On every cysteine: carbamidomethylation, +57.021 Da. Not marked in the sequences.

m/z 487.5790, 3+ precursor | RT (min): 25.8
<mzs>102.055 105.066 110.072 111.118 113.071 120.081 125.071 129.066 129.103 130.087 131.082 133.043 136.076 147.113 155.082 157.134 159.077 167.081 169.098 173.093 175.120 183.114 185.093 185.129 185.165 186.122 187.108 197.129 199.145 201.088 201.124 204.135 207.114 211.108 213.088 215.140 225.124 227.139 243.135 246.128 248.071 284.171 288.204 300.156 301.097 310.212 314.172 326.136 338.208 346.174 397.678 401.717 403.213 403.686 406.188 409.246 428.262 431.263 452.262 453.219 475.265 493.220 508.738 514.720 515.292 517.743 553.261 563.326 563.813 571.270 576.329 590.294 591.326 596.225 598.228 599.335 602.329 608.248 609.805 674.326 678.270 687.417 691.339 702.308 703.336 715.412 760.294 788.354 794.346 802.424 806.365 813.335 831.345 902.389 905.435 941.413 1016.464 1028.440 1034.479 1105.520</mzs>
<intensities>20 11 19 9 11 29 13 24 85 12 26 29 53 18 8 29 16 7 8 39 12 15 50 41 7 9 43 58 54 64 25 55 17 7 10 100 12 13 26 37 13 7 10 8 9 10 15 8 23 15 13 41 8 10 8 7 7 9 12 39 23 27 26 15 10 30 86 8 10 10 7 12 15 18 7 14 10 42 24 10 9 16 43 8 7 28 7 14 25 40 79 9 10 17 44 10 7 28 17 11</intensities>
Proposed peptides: {"EIIAEVDTDRDGK": "99%"}
Precursor error: -0.2 ppm; Matched intensity: 41%; Backbone bonds with an ion: 10 of 12; From protein: Calcium-dependent protein kinase 3 (CPK3, Q42479); Protein positions: 493-505; Precursor neutral mass: 1459.715 Da
What each peak is:
147.113,y_1
204.135,y_2
475.265,y_4
590.294,y_5
691.339,y_6
346.174,y_6^2
806.365,y_7
403.686,y_7^2
905.435,y_8
453.219,y_8^2
1034.479,y_9
517.743,y_9^2
1105.520,y_10
553.261,y_10^2
609.805,y_11^2
243.135,b_2
129.103,y_1-H2O
130.087,y_1-NH3
187.108,y_2-NH3
788.354,y_7-H2O
1016.464,y_9-H2O
508.738,y_9-H2O^2
225.124,b_2-H2O
338.208,b_3-H2O
409.246,b_4-H2O
102.055,a_1
215.140,a_2
300.156,internal-AEV
314.172,internal-IAE

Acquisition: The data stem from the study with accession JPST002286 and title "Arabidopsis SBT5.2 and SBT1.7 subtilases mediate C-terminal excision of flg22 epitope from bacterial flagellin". Sample conditions: organism: Arabidopsis thaliana; strain: Columbia; material: submerged culture medium; genotype: wild type; medium: B5 liquid medium with 1% sucrose; extract: Lys-C/trypsin digest. The digesting enzyme was trypsin. Acquired on Q Exactive with HCD.